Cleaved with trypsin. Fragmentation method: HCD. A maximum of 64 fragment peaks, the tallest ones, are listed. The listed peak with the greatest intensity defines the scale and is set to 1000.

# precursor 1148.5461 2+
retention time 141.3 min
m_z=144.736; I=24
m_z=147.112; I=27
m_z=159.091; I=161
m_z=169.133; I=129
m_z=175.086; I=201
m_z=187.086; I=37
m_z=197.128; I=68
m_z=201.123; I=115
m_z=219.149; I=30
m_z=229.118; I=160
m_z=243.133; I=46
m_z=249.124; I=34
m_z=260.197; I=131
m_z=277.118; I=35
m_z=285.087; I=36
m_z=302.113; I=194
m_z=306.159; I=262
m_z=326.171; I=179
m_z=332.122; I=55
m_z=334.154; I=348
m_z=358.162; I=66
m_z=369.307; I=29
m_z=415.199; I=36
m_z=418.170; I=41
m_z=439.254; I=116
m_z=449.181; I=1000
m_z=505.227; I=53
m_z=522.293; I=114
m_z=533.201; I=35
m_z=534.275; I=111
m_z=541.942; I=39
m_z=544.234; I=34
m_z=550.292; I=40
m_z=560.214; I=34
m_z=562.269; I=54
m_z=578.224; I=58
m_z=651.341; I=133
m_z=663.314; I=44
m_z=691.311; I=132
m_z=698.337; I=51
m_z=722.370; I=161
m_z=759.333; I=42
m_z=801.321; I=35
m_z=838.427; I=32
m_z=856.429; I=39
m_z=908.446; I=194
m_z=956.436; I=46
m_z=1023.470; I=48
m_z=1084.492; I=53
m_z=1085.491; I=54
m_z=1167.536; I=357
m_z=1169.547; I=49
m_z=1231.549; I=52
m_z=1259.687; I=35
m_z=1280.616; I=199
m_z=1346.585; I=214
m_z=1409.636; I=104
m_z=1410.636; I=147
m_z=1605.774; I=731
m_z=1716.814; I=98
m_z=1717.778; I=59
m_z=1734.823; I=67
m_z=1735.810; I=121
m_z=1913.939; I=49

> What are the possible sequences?
FWDIEPVEIGSDWAEFDIK
Estimated probability: 99%

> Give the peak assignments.
- 147.112: y1
- 260.197: y2
- 522.293: y4
- 651.341: y5
- 722.370: y6
- 908.446: y7
- 1023.470: y8
- 1167.536: y10
- 1280.616: y11
- 1409.636: y12
- 1605.774: y14
- 1734.823: y15
- 334.154: b2
- 449.181: b3
- 562.269: b4
- 691.311: b5
- 1716.814: y15-H2O
- 1717.778: y15-NH3
- 306.159: a2
- 534.275: a4
- 663.314: a5
- 169.133: int(PV-CO)
- 197.128: int(PV)
- 201.123: int(DI-CO)
- 229.118: int(DI)
- 243.133: int(IE)
- 249.124: int(EF-CO)
- 277.118: int(EF)
- 302.113: int(WD)
- 326.171: int(EPV)
- 358.162: int(DIE)
- 415.199: int(WDI)
- 439.254: int(IEPV)
- 505.227: int(EFDI)
- 159.091: Imm-W
- 1410.636: y12 isotope

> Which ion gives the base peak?
Identity of m/z 449.181: b3 - the first 3 residues (FWD), charge 1+.

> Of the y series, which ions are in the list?
y1, y2, y4, y5, y6, y7, y8, y10, y11, y12, y14 and y15.